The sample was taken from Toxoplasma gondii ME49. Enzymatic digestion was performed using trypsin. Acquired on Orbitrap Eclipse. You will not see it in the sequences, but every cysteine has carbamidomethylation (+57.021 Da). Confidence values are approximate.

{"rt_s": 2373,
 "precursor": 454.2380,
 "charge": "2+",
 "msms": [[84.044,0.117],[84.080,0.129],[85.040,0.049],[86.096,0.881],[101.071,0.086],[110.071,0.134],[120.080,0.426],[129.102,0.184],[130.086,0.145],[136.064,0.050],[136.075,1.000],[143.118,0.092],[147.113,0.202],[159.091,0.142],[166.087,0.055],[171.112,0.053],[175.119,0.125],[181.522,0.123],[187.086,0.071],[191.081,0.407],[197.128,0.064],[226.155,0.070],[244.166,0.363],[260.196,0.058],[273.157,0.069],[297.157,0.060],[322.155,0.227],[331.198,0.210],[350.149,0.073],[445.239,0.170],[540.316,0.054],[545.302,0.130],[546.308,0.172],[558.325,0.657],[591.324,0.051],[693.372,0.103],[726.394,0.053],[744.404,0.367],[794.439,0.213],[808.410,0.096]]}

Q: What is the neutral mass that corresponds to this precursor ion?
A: Applying (m/z − 1.00728) × 2 yields 906.461 Da.

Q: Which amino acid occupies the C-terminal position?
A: Lysine (K)

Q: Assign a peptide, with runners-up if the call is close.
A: YWLNSPK (confident, 99%)

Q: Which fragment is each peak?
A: 84.080 immonium K-NH3; 86.096 immonium L/I; 129.102 y1-H2O; 130.086 y1-NH3; 136.075 immonium Y; 147.113 y1; 159.091 immonium W; 226.155 y2-H2O; 244.166 y2; 322.155 a2; 331.198 y3; 350.149 b2; 445.239 y4; 540.316 y5-H2O; 558.325 y5; 726.394 y6-H2O; 744.404 y6

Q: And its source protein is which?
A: Transmembrane protein (TGME49_290030, A0A125YIW7), residues 123 to 129.

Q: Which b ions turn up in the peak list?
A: b2.